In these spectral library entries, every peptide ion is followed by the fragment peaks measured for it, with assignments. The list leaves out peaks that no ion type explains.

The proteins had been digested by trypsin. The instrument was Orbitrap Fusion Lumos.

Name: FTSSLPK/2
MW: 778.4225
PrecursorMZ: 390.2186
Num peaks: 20
101.1072 1 imm. K
120.0806 100 imm. F
129.1021 12 y1-H2O
130.0864 2 y1-NH3
147.1126 8 y1
189.0869 1 TS internal
221.1282 21 a2
226.1547 13 y2-H2O
227.1384 1 y2-NH3
231.1125 3 b2-H2O
244.1650 75 y2
249.1227 4 b2
258.1085 7 TSS-H2O internal
276.1180 2 TSS internal
357.2491 5 y3
444.2809 3 y4
513.3032 1 y5-H2O
531.3126 19 y5
614.3560 1 y6-H2O
632.3602 18 y6
Conf.: 99%

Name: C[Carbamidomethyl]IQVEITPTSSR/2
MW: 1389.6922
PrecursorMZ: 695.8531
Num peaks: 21
101.0709 6 imm. Q
133.0427 9 a1
175.1188 6 y1
246.1265 100 a2
274.1215 36 b2
357.1759 6 QVE internal
384.1698 4 b3-H2O
385.1539 5 b3-NH3
402.1799 43 b3
501.2479 7 b4
530.2546 9 y5-NH3
547.2821 38 y5
612.2780 3 b5-H2O
648.3301 37 y6
761.4135 44 y7
872.4473 6 y8-H2O
890.4558 85 y8
989.5242 70 y9
1099.5754 23 y10-H2O
1100.5612 20 y10-NH3
1117.5828 61 y10
Conf.: 99%

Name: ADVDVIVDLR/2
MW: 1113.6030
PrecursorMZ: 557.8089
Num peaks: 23
159.0761 11 a2
175.1187 13 y1
187.0711 27 b2
187.1074 14 DV-CO internal
201.1228 10 DL-CO internal
215.1024 25 DV internal
229.1176 4 DL internal
286.1399 12 b3
288.2023 85 y2
314.1698 7 VDV internal
328.1845 7 DVI internal
330.1287 9 DVD internal
401.1645 37 b4
403.2298 11 y3
429.1968 3 DVDV internal
472.2376 5 a5
500.2349 9 b5
502.2972 35 y4
615.3812 89 y5
714.4492 54 y6
829.4757 100 y7
928.5451 21 y8
1043.5767 5 y9
Conf.: 99%

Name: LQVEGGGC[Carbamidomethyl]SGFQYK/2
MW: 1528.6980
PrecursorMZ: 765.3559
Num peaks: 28
101.0707 3 imm. Q
120.0805 3 imm. F
129.1022 4 y1-H2O
147.1127 6 y1
200.1391 6 QV-CO internal
201.1230 7 VE-CO internal
214.1548 5 a2
225.1230 22 b2-NH3
228.1329 3 QV internal
229.1178 5 VE internal
242.1494 100 b2
276.1342 3 FQ internal
310.1754 14 y2
341.2180 13 b3
421.2065 12 y3-NH3
438.2344 11 y3
585.3022 10 y4
642.3244 11 y5
729.3553 19 y6
889.3837 7 y7
946.4077 12 y8
1003.4259 15 y9
1060.4493 58 y10
1171.4795 13 y11-H2O
1189.4927 38 y11
1288.5591 43 y12
1398.6057 6 y13-H2O
1399.5868 5 y13-NH3
Conf.: 99%

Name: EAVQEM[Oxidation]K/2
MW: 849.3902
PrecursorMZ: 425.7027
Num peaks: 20
101.0704 22 imm. Q
102.0544 22 a1
129.1019 49 y1-H2O
130.0863 15 y1-NH3
147.1123 37 y1
173.0916 48 a2
183.0762 41 b2-H2O
201.0863 26 b2
230.1509 31 y2-CH4SO
294.1476 51 y2
299.1697 14 AVQ internal
359.1944 25 y3-CH4SO
405.1837 48 y3-H2O
423.1915 26 y3
487.2482 35 y4-CH4SO
533.2366 47 y4-H2O
534.2226 100 y4-NH3
551.2471 68 y4
586.3173 37 y5-CH4SO
650.3156 24 y5
Conf.: 99%